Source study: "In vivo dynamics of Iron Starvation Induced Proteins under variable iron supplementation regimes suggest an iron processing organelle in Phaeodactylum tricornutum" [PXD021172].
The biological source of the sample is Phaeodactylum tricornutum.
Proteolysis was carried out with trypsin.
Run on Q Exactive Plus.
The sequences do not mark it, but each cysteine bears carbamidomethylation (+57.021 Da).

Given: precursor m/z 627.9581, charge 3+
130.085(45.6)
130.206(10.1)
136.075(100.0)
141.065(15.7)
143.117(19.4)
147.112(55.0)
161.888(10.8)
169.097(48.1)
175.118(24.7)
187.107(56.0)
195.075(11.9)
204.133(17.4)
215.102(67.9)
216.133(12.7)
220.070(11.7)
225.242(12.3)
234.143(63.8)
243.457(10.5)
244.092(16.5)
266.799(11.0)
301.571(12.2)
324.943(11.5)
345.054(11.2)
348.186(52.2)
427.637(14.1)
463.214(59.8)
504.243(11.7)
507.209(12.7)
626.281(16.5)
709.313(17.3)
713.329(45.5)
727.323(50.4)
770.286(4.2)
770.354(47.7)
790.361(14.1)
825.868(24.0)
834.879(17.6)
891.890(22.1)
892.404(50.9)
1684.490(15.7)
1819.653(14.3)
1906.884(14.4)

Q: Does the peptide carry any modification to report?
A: Negative.

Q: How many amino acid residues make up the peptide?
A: Peptide length = 16 residues.

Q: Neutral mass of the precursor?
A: Evaluating 3 × (m/z − 1.00728) gives 1880.852 Da.

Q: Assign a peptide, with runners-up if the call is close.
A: VDQNGENRELTYDNSK
P(correct): 99%

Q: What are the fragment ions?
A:
ion	m/z
y1	147.112
y2	234.143
y3	348.186
y4	463.214
y5	626.281
y6	727.323
y12++	713.329
y13++	770.354
y15++	891.890
b2	215.102
y1-NH3	130.085
y2-H2O	216.133
y6-H2O	709.313
y14-NH3++	825.868
a2	187.107
internal DQ	244.092
immonium Y	136.075